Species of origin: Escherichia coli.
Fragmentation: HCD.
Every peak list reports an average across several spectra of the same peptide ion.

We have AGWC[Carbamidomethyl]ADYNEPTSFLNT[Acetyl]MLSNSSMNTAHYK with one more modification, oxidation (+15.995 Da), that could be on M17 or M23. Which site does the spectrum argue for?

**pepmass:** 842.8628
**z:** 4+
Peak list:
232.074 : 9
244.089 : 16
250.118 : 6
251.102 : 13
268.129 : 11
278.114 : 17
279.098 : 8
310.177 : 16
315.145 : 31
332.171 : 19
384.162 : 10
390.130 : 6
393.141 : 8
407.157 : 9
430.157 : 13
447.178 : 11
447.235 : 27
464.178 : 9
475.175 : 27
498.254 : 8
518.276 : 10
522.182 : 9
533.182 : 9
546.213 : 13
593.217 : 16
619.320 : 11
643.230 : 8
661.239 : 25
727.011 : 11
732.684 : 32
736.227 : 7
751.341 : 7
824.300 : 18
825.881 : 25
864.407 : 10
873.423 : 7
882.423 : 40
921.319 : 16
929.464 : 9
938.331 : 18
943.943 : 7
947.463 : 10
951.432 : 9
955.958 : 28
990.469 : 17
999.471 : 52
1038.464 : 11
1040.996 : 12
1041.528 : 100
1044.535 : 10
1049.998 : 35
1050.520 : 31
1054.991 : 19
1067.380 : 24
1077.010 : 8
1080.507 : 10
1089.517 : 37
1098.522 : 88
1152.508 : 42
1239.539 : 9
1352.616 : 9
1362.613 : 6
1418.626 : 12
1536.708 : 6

It is on M17, making the peptide AGWC[Carbamidomethyl]ADYNEPTSFLNT[Acetyl]M[Oxidation]LSNSSMNTAHYK. Agreement with y7 at 864.407, y9 at 1038.464 and y10 at 1152.508 is found for M17 but not for M23.

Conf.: 98%
Assigned peaks:
* 310.18 = y2
* 447.24 = y3
* 518.28 = y4
* 619.32 = y5
* 864.41 = y7
* 951.43 = y8
* 1038.46 = y9
* 1152.51 = y10
* 1239.54 = y11
* 1352.62 = y12
* 315.15 = b3
* 475.18 = b4
* 546.21 = b5
* 661.24 = b6
* 824.30 = b7
* 1067.38 = b9
* 643.23 = b6-H2O
* 921.32 = b8-NH3
* 447.18 = a4
* 393.14 = internal DYN
* 407.16 = internal YNE
* 464.18 = internal ADYN
* 522.18 = internal DYNE
* 533.18 = internal WC[Carbamidomethyl]AD